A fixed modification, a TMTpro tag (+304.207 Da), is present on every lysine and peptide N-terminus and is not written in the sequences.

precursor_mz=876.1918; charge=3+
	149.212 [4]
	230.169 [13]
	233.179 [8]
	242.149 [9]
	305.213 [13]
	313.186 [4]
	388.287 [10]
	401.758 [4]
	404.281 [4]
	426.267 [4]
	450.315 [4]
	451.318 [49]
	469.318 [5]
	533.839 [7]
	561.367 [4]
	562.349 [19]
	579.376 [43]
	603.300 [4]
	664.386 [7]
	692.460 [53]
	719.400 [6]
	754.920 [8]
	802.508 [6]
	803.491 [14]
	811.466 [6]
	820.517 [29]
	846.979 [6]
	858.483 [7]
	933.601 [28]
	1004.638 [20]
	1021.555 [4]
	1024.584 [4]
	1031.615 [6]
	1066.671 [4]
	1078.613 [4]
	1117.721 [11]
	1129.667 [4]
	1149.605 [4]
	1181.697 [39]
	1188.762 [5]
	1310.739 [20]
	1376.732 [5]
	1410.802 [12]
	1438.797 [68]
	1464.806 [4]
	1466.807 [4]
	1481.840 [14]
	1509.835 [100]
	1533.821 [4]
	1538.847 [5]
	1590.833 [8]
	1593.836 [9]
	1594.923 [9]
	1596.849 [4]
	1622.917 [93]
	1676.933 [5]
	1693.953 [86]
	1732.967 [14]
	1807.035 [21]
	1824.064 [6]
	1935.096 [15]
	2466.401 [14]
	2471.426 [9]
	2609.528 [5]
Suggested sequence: SKIEDEQALALQLQK, probability 99%
Monoisotopic mass: 2625.5523 Da | Error: +0.5 ppm | Matched intensity: 80% | Cleavages seen: 12 of 14 | Protein: Myosin-6 (Myh6, Q02566) | Position in protein: 1094-1108 | Organism: Mus musculus | Order not fixed by the main ion series: S1-I3
What each peak is:
451.32  y(1)
579.38  y(2)
692.46  y(3)
820.52  y(4)
933.60  y(5)
1004.64  y(6)
1117.72  y(7)
1188.76  y(8)
469.32  b(3) 2+
1066.67  b(4)
533.84  b(4) 2+
1181.70  b(5)
1310.74  b(6)
1438.80  b(7)
1509.84  b(8)
1622.92  b(9)
1693.95  b(10)
1807.04  b(11)
1935.10  b(12)
1024.58  b(13) 2+
561.37  y(2)-H2O
562.35  y(2)-NH3
802.51  y(4)-H2O
803.49  y(4)-NH3
1676.93  b(10)-NH3
1410.80  a(7)
1481.84  a(8)
1594.92  a(9)
242.15  int LQ
313.19  int QAL
426.27  int LALQ
305.21  whole tag

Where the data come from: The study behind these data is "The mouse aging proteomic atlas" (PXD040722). Origin (species): Mus musculus. The sample: strain: C57BL/6J; genotype: wild type; mixed in run: ages 6, 15, 24 and 30 months. Peptides were produced with trypsin as the protease. Instrument: Orbitrap Fusion Lumos.